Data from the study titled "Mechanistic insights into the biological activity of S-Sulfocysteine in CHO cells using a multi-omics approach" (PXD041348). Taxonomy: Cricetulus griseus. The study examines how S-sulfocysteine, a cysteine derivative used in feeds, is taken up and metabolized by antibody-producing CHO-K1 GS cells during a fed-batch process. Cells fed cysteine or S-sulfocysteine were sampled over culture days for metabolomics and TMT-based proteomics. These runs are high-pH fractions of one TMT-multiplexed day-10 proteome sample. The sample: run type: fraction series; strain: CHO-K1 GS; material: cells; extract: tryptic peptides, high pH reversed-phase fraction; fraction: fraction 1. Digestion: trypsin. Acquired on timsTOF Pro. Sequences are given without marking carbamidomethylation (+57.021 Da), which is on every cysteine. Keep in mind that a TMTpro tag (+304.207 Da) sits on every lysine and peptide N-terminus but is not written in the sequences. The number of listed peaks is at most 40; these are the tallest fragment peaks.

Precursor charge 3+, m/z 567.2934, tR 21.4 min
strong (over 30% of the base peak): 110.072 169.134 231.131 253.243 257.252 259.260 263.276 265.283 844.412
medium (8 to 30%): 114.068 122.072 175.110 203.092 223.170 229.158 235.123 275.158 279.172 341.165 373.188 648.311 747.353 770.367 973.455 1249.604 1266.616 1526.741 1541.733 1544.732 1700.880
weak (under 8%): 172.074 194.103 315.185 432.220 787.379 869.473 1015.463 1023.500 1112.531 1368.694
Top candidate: ERHEPVSEQER [95%]
PTMs: only the fixed ones
Formula: C64[13C]7H115N21[15N]2O25
Mass error: -1.5 ppm
Intensity explained: 22%
Bond coverage: 5 of 10
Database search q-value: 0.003
Peak labels: 110.072 (imm(H)); 432.220 (y3); 747.353 (y6); 844.412 (y7); 973.455 (y8); 1266.616 (y10)